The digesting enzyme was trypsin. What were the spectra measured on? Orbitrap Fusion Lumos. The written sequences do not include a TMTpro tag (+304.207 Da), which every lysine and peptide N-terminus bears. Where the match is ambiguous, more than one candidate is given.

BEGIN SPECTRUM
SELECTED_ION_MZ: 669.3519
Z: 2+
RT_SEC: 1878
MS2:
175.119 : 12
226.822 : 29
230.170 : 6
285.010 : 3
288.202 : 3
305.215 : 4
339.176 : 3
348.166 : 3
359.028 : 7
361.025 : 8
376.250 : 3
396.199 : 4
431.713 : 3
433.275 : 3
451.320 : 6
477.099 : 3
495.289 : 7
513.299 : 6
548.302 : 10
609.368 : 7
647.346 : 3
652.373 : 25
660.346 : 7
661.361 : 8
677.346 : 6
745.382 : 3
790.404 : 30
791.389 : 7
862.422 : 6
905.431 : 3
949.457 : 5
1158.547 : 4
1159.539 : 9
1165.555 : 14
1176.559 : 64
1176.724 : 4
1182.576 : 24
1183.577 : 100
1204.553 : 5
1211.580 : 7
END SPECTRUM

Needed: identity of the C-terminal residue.
Arginine [R].

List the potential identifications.
GADENASTIR
How sure: 0.99
Also possible: none in contention

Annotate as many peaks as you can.
y1 (175.119) | y2 (288.202) | whole tag (305.215) | b2 (433.275) | b3 (548.302) | precursor-H2O 2+ (660.346) | y6 (661.361) | b4 (677.346) | y7 (790.404) | b5 (791.389) | b6 (862.422) | y8 (905.431) | b7 (949.457)

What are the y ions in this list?
y1, y2, y6, y7 and y8.

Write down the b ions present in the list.
b2, b3, b4, b5, b6 and b7.